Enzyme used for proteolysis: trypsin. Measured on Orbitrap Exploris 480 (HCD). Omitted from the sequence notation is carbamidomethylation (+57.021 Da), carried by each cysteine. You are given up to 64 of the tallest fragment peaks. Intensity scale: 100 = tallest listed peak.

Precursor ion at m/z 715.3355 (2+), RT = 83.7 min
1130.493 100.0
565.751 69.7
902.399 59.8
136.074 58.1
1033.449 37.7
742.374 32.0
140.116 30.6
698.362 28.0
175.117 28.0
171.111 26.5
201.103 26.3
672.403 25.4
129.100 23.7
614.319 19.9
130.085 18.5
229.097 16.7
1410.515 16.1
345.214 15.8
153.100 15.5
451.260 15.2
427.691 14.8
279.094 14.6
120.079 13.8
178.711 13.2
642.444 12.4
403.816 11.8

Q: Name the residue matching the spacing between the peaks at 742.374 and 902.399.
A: The step is 160.025; cysteine (C) with carbamidomethylation has residue mass 160.031 and matches it.

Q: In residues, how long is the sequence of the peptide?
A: A total of 11 residues.

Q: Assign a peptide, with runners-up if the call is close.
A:
#1 LGEPMCQYYLR - near certain

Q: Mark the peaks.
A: 136.074 Imm-Y; 153.100 b2-18; 171.111 b2; 175.117 y1; 201.103 internal PM-28; 229.097 internal PM; 451.260 y3; 565.751 y8^2; 614.319 y4; 742.374 y5; 902.399 y6; 1033.449 y7; 1130.493 y8

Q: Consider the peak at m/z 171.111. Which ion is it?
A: That's b2 at m/z 171.111, in other words the first 2 residues (LG), charge 1+.